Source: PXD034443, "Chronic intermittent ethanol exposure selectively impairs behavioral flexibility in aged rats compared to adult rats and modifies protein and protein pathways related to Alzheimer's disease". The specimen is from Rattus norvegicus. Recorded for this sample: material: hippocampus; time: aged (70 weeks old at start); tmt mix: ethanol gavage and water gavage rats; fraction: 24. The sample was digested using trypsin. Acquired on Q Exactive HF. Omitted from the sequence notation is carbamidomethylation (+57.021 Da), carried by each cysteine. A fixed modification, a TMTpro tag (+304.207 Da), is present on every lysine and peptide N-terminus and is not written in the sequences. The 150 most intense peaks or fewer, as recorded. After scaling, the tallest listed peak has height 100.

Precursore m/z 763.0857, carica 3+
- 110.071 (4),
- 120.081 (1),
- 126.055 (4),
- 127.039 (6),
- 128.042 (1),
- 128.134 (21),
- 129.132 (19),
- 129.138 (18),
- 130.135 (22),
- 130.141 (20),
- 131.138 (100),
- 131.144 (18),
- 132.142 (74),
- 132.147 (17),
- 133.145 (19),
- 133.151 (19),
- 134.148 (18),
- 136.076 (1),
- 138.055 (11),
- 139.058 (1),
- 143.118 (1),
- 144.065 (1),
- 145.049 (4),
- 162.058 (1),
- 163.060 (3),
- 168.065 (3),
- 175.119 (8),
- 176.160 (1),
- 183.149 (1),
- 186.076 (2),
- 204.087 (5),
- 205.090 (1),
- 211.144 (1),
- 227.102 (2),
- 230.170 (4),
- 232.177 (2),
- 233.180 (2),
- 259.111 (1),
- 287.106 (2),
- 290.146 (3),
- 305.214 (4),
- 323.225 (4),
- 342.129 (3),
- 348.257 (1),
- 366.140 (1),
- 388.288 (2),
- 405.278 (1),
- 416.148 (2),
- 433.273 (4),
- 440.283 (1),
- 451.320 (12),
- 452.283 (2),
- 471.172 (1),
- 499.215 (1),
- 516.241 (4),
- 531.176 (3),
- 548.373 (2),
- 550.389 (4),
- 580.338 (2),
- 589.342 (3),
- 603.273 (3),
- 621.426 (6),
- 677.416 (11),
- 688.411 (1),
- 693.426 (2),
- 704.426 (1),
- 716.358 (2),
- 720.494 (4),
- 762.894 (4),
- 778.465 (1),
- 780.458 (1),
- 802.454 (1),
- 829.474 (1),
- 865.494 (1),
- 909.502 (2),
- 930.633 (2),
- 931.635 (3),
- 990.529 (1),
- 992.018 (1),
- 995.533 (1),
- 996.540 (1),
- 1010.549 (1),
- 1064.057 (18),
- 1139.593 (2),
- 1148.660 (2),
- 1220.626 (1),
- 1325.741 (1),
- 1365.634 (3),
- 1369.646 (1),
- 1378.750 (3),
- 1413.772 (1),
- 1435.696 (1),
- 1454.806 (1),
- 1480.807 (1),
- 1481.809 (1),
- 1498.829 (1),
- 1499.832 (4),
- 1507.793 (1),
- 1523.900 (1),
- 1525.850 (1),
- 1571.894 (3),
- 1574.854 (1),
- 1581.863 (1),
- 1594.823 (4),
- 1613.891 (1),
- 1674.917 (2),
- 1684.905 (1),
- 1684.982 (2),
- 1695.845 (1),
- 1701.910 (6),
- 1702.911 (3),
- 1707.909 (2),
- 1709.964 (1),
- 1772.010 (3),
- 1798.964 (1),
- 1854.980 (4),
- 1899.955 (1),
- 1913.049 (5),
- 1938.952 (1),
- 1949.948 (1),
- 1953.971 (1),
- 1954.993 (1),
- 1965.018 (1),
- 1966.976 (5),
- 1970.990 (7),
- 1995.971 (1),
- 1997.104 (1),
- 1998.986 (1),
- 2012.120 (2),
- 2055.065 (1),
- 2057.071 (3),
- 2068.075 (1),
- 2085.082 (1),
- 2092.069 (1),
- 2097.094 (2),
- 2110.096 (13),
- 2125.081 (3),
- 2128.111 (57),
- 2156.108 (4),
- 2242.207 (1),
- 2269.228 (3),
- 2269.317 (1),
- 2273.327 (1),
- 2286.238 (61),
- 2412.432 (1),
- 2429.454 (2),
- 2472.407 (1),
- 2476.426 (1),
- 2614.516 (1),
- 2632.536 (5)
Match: QFLSETEKLSPEDR (fairly confident, 90%)
Modifications: only the fixed ones
Molecular formula: C88[13C]14H165N21[15N]4O33
Monoisotopic mass: 2286.2353 Da
Precursor mass error: -0.0 ppm
Intensity explained: 52%
Stretches of unproven order: P11-E12
Assignments:
120.08 imm(F)
128.13 tag reporter
129.13 tag reporter
129.14 tag reporter
130.14 tag reporter
130.14 tag reporter
131.14 tag reporter
131.14 tag reporter
132.14 tag reporter
132.15 tag reporter
133.15 tag reporter
133.15 tag reporter
134.15 tag reporter
175.12 y1
290.15 y2
305.21 intact tag
405.28 a1
433.27 b1
499.22 y4-NH3
516.24 y4
580.34 b2
603.27 y5
693.43 b3
716.36 y6
780.46 b4
909.50 b5
1010.55 b6
1139.59 b7
1148.66 y7
1378.75 y9
1507.79 y10
1571.89 b8
1594.82 y11
1684.98 b9
1707.91 y12
1772.01 b10
1854.98 y13